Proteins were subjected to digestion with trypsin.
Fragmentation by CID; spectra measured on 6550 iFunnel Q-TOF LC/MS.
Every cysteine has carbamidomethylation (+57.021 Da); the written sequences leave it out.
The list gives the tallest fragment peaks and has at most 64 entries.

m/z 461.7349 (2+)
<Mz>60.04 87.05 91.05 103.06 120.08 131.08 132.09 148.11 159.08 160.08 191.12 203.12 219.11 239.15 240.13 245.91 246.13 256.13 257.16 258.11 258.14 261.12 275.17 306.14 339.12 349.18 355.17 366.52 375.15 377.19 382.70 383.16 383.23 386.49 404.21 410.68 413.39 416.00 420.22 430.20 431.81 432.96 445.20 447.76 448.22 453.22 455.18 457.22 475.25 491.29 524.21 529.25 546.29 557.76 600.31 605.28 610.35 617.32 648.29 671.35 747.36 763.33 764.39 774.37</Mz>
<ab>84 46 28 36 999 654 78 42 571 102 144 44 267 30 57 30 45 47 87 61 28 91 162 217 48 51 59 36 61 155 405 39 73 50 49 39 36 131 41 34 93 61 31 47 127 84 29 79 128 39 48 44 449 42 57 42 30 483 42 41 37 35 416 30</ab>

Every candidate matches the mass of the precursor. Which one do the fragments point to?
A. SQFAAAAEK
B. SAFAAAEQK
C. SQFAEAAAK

B, namely SAFAAAEQK. b and y ions with a match: 0 for A, 12 for B and 0 for C.

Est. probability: 99%
Peak labels:
120.08	immonium F
131.08	a2
159.08	b2
617.32	y6
546.29	y5
764.39	y7
382.70	y7^2
219.11	internal AF
306.14	b3
275.17	y2
377.19	b4
191.12	internal AF-CO
475.25	y4
448.22	b5
257.16	y2-H2O
453.22	prec-NH3^2
60.04	a1
258.11	internal EQ
600.31	y6-NH3
404.21	y3
529.25	y5-NH3
648.29	b7
420.22	a5
747.36	y7-NH3
258.14	y2-NH3